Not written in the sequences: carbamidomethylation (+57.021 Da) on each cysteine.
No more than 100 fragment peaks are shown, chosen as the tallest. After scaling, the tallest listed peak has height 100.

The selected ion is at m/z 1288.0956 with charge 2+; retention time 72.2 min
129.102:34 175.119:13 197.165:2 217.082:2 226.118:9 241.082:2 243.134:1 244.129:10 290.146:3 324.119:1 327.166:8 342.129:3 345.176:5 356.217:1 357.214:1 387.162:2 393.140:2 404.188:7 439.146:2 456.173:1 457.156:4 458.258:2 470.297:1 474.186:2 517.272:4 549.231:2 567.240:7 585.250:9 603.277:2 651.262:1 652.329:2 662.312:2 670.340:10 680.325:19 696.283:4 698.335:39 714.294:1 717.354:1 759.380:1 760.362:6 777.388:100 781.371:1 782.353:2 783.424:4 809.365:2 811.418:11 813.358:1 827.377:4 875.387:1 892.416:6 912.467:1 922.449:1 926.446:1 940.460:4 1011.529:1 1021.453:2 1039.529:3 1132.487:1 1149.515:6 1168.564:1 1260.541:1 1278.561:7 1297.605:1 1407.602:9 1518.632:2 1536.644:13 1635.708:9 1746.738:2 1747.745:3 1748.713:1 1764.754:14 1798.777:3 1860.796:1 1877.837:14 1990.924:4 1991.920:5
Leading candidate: [-17.0265]-QETDKIIEVEEEQEDPYLNDR (confidence 0.99)
Modified residues: cyclisation to pyroglutamate on the N-terminus
Protein's organism: Homo sapiens
Precursor neutral mass: 2574.177 Da
Stretches of unproven order: Q1-E2, P16-Y17
Marked peaks:
175.119	y1
217.082	int. TD
241.082	b2
243.134	int. IE
244.129	int. DK
290.146	y2
324.119	b3-H2O
327.166	int. TDK-H2O
342.129	b3
345.176	int. TDK
356.217	int. IIE
357.214	int. DKI
387.162	y3-NH3
404.188	y3
439.146	b4-H2O
457.156	b4
458.258	int. TDKI
470.297	int. DKII
517.272	y4
567.240	b5-H2O
585.250	b5
603.277	int. PYLND
670.340	a6
698.335	b6
759.380	y6-H2O
760.362	y6-NH3
777.388	y6
783.424	a7
811.418	b7
875.387	y7-NH3
892.416	y7
912.467	a8
922.449	b8-H2O
940.460	b8
1011.529	a9
1021.453	y8
1039.529	b9
1132.487	y9-NH3
1149.515	y9
1168.564	b10
1260.541	y10-H2O
1278.561	y10
1297.605	b11
1407.602	y11
1518.632	y12-H2O
1536.644	y12
1635.708	y13
1746.738	y14-H2O
1747.745	y14-H2O isotope
1764.754	y14
1798.777	b15
1860.796	y15-NH3
1877.837	y15
1990.924	y16
1991.920	y16 isotope

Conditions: The sample material stems from Homo sapiens. Conditions of this sample: clinical group: histologically normal; time: adult; material: gallbladder; extract: basic reversed-phase peptide fractionation; method: basic reversed-phase fractionation, LTQ Orbitrap Elite; fraction: 13. The experiment used HCD for fragmentation.